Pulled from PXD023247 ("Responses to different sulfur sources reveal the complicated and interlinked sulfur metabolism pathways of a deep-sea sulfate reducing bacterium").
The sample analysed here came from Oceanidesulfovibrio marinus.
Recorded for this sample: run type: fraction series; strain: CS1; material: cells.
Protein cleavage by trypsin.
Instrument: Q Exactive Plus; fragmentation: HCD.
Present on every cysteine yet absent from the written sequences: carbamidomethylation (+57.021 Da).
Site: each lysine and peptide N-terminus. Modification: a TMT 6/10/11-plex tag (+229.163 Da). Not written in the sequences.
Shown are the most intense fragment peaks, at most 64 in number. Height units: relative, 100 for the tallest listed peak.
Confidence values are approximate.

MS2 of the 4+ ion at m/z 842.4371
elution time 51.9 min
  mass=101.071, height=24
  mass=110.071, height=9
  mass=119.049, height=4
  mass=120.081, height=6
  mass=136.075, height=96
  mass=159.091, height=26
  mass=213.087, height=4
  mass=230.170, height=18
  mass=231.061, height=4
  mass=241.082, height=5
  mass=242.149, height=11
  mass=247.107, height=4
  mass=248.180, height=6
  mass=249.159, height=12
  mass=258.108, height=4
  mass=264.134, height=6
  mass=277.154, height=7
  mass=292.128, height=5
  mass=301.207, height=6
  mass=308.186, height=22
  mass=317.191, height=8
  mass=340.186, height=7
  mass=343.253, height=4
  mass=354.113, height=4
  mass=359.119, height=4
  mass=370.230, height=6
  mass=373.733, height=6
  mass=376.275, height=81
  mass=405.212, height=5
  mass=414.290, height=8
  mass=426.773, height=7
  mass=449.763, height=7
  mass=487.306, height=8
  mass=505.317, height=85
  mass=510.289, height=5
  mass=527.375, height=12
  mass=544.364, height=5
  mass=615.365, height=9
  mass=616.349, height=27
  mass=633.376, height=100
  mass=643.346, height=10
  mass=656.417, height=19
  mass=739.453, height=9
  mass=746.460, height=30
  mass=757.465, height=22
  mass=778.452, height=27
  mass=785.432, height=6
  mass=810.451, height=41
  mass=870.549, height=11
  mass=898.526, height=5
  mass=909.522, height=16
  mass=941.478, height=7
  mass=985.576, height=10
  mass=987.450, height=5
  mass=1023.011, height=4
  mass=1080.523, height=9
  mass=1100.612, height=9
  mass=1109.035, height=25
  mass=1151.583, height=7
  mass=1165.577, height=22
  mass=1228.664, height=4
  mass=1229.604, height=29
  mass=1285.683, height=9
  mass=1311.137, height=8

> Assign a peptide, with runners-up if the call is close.
ALLETIDDQGWTTAHYDGIQYLQEK
Estimated probability: 99%

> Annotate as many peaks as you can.
y1 376.28
y2 505.32
y3 633.38
y3²⁺ 317.19
y4 746.46
y4²⁺ 373.73
y5 909.52
b1 301.21
b2 414.29
b3 527.38
b4 656.42
b5 757.47
b6 870.55
b7 985.58
b9 1228.66
b10 1285.68
b15²⁺ 941.48
b16²⁺ 1023.01
b17²⁺ 1080.52
b18²⁺ 1109.04
b19²⁺ 1165.58
b20²⁺ 1229.60
b21²⁺ 1311.14
y2-H2O 487.31
y3-H2O 615.37
y3-NH3 616.35
y3-H2O²⁺ 308.19
y6-H2O²⁺ 510.29
b5-H2O 739.45
internal-DD 231.06
internal-IQ 242.15
internal-YL-CO 249.16
internal-QE 258.11
internal-QY-CO 264.13
internal-YL 277.15
internal-QY 292.13
internal-DDQ 359.12
internal-IQY 405.21
Q immonium 101.07
H immonium 110.07
Y immonium 136.08
W immonium 159.09
intact tag 230.17

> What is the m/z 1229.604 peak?
The m/z 1229.604 peak is b20²⁺, meaning the first 20 residues (ALLETIDDQGWTTAHYDGIQ), charge 2+.

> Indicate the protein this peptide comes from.
BMP family ABC transporter substrate-binding protein (E8L03_18100, A0ABX6NJ83), residues 38 to 62; number of other genes with the same peptide: 1.